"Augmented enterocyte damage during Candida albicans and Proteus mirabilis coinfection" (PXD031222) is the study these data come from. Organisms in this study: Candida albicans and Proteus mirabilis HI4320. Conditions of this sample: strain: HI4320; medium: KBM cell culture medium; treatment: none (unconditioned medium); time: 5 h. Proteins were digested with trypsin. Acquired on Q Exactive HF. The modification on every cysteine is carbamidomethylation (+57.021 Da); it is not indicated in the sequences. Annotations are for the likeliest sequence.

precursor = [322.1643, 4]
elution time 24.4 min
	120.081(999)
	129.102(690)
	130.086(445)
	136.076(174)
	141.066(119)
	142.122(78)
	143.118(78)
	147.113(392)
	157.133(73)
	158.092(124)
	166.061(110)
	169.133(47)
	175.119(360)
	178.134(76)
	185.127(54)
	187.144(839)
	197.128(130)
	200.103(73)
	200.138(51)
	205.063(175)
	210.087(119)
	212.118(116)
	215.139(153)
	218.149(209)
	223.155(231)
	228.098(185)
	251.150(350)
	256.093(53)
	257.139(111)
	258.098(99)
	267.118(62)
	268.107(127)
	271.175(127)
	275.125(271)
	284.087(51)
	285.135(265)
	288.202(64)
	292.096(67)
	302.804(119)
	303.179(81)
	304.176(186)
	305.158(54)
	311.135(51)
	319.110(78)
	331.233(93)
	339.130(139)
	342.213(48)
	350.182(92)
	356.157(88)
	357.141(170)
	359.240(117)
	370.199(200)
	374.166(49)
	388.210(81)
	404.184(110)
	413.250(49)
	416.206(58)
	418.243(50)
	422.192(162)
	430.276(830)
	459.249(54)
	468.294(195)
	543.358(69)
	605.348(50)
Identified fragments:
  147.113 y1
  218.149 y2
  331.233 y3
  468.294 y4
  605.348 y5
  303.179 y5^2+
  205.063 b2
  292.096 b3
  129.102 y1-H2O
  130.086 y1-NH3
  200.138 y2-H2O
  141.066 b2-CH4SO
  228.098 b3-CH4SO
  357.141 b4-CH4SO
  388.210 internal HHL
  422.192 internal FHH
  120.081 imm F
Proposed sequence: M[+15.9949]GSEIFHHLAK (99%)
Mods: oxidation on M1; Formula: C57H88N16O16S; Theoretical neutral mass: 1284.6285 Da; Precursor mass error: -0.3 ppm; Explained intensity: 38%; Bond coverage: 7 of 10; Precursor neutral mass: 1284.628 Da; Residues whose order the peaks leave open: M1-G2, E4-F6